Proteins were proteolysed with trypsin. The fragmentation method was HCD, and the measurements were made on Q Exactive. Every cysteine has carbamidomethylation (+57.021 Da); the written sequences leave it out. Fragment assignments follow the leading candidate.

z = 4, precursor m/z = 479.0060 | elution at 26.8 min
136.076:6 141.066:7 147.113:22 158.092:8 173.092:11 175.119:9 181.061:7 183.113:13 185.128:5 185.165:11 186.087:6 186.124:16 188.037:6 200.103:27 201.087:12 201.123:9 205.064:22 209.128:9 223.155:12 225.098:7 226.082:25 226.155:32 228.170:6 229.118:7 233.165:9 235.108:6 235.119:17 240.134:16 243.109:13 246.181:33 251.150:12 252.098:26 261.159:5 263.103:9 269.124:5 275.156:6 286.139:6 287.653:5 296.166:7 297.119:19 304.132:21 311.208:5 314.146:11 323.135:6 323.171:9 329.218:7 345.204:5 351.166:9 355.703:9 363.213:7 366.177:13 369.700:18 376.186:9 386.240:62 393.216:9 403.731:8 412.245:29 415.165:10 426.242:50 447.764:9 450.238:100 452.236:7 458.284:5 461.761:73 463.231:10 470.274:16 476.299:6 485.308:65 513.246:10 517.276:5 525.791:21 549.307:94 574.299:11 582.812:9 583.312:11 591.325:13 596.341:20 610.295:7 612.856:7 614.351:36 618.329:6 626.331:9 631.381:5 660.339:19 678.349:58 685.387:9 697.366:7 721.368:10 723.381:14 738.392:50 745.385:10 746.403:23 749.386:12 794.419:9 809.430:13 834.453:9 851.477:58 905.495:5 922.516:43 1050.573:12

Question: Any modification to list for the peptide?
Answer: Yes, modified as follows: oxidation on M15.

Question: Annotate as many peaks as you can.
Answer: y1 +K (147.113); y2 +V (246.181); y3 +M[+15.9949] (393.216); y4 +G (450.238); y5 +V (549.307); y5++ (275.156); y6 +E (678.349); y7 +A (749.386); b2 +KP (226.155); b3 +H (363.213); b4 +I (476.299); b5 +D (591.325); b5++ (296.166); b6 +F (738.392); b6++ (369.700); b7 +L (851.477); b7++ (426.242); b8 +A (922.516); b8++ (461.761); b9 +Q (1050.573); b9++ (525.791); b10++ +N (582.812); b11++ +A (618.329); y2-H2O (228.170); y3-CH4SO (329.218); y3-NH3 (376.186); y4-CH4SO (386.240); y5-CH4SO (485.308); y6-CH4SO (614.351); y6-H2O (660.339); y7-CH4SO (685.387); b2-NH3 (209.128); b3-H2O (345.204); b4-H2O (458.284); b5-NH3 (574.299); b5-NH3++ (287.653); b6-NH3 (721.368); b7-NH3 (834.453); b8-NH3 (905.495); b9-NH3++ (517.276); b13-H2O++ (723.381); internal-NA-CO (158.092); internal-AE-CO (173.092); internal-LA (185.128); internal-NA (186.087); internal-AQ (200.103); internal-AE (201.087); internal-ID-CO (201.123); internal-GM[+15.9949] (205.064); internal-HI-CO (223.155); internal-ID (229.118); internal-FL-CO (233.165); internal-DF-CO (235.108); internal-PH (235.119); internal-QN (243.109); internal-HI (251.150); internal-FL (261.159); internal-DF (263.103); internal-EVG (286.139); internal-VGM[+15.9949] (304.132); internal-AQN (314.146); internal-HID (366.177); internal-PHID (463.231); internal-HIDF (513.246); internal-PHIDF (610.295); b10++ 13C (583.312)

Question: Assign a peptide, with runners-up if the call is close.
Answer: KPHIDFLAQNAEVGM[+15.9949]VK
Match confidence: almost certain
Alternative assignments: -

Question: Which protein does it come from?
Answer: Proposed homoserine kinase (Cthe_1292, A3DEZ5, Acetivibrio thermocellus), residues 30 to 46.

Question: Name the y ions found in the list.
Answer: y1, y2, y3, y4, y5, y6 and y7.

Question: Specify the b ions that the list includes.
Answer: b2, b3, b4, b5, b6, b7, b8, b9, b10 and b11.

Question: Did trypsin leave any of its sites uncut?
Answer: None present.